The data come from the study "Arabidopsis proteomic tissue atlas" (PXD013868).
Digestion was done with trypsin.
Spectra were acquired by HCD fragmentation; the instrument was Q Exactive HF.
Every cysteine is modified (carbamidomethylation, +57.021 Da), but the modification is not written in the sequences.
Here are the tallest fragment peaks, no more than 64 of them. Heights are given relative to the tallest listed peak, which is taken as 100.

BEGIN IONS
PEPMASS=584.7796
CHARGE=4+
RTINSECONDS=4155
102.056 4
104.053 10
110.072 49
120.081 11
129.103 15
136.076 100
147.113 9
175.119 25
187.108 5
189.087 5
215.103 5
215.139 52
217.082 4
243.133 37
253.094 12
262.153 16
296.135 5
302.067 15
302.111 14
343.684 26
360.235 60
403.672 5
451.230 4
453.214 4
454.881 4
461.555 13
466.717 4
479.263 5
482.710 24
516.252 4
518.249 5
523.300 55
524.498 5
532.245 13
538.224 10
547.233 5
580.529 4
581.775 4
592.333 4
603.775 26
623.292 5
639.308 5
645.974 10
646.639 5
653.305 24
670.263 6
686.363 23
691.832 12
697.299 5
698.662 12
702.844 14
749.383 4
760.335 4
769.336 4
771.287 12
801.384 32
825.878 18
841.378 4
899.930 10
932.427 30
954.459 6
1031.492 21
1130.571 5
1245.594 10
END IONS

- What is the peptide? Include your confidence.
  IETGHSDTIHDVVMDYYGKR [0.99]

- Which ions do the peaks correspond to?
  [(102.056, "Imm-E"), (104.053, "Imm-M"), (110.072, "Imm-H"), (136.076, "Imm-Y"), (175.119, "y_1"), (187.108, "int(DV-28)"), (189.087, "int(DT-28)"), (215.103, "int(DV)"), (215.139, "a_2"), (217.082, "int(DT)"), (243.133, "b_2"), (253.094, "int(HD)"), (262.153, "y_4(2+)"), (296.135, "int(TGH)"), (343.684, "y_5(2+)"), (360.235, "y_3"), (451.230, "int(HDVV)"), (461.555, "y_11(3+)"), (466.717, "y_7(2+)"), (516.252, "y_8(2+)"), (523.300, "y_4"), (580.529, "precursor-17(4+)"), (603.775, "b_11(2+)"), (623.292, "y_10(2+)"), (645.974, "y_16(3+)"), (653.305, "b_12(2+)"), (686.363, "y_5"), (691.832, "y_11(2+)"), (698.662, "y_18(3+)"), (702.844, "b_13(2+)"), (801.384, "y_6"), (825.878, "b_15(2+)"), (841.378, "b_8"), (899.930, "y_15(2+)"), (932.427, "y_7"), (954.459, "b_9"), (1031.492, "y_8"), (1130.571, "y_9"), (1245.594, "y_10")]